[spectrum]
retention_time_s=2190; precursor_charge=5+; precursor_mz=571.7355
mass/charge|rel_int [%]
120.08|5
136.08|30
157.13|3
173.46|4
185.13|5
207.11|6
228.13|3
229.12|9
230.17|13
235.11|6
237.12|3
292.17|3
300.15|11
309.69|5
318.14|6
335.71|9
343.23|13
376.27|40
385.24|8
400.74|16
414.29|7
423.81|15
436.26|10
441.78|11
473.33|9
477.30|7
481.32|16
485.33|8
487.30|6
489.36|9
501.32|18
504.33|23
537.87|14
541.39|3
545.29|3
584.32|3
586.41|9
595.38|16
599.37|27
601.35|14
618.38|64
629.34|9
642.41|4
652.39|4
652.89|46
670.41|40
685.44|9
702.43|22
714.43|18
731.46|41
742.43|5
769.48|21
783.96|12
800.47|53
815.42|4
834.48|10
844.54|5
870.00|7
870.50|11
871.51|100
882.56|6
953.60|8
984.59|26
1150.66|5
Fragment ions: {"y1 +K(tmt)": 376.27, "y2 +L": 489.36, "y3^2+ +K(tmt)": 423.81, "y4^2+ +D": 481.32, "y5^2+ +L": 537.87, "y6^2+ +D": 595.38, "y7^2+ +D": 652.89, "y8^2+ +V": 702.43, "y9^2+ +Y": 783.96, "y10^2+ +T": 834.48, "y11^2+ +A": 870.00, "b2 +(tmt)-AL": 414.29, "b3 +A": 485.33, "b4 +N": 599.37, "b5 +A": 670.41, "b6 +V": 769.48, "b7 +L": 882.56, "b8 +A": 953.60, "b5-H2O": 652.39, "a5": 642.41, "Y immonium": 136.08, "whole tag": 230.17, "y11^2+ 13C": 870.50}
First choice: (tmt)-ALANAVLAYATYVDDLDK(tmt)LK(tmt)
How sure: 0.99
Mods: a TMT 6/10/11-plex tag on the N-terminus, a TMT 6/10/11-plex tag on K18 and a TMT 6/10/11-plex tag on K20 | Theoretical neutral mass: 2853.6460 Da | Mass error: -1.7 ppm | Source protein: nitric oxide dioxygenase (CTHT_0019520, G0S336) | Protein positions: 59-78 | Organism: Chaetomium thermophilum | Observed mass: 2853.641 Da | Order not fixed by the main ion series: A1-L2
Further peaks fit a co-eluting peptide: (tmt)-TAVALDAILNQK(tmt) [z=3] - b3 501.32, y2 504.33, y3 618.38, b5 685.44, y4 731.46, b6 800.47, y5 844.54, b7 871.51, b8 984.59

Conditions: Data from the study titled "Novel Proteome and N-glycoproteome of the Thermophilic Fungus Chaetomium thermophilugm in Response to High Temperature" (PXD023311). Material from Thermochaetoides thermophila was analysed. Recorded for this sample: strain: CGMCC 3.17990; material: mycelium; medium: CCM medium; time: 3 days growth; temperature: 30, 50 and 55 °C mixed in one TMT set; fraction: 17. Protease used: trypsin. Run on Q Exactive Plus, fragmented with HCD.